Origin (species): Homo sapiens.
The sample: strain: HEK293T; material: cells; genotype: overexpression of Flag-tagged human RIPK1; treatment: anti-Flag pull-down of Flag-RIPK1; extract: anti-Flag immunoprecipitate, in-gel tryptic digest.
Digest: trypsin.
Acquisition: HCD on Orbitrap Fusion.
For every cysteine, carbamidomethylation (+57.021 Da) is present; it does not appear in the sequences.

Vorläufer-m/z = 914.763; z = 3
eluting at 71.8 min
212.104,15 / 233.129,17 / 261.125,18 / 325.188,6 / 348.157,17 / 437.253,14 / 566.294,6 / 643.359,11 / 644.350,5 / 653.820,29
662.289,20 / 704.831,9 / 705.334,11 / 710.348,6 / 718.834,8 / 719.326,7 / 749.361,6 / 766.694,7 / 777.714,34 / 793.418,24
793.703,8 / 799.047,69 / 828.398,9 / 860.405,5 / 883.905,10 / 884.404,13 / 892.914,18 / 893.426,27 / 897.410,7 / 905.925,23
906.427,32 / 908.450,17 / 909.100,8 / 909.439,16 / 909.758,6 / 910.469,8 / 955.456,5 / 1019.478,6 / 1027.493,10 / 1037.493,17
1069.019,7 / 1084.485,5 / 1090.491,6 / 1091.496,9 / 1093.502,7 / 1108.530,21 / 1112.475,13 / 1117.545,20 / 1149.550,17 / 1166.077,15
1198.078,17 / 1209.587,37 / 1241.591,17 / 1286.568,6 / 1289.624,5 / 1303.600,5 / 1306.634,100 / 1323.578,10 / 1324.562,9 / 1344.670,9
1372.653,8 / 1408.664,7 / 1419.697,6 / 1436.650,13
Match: no peptide assigned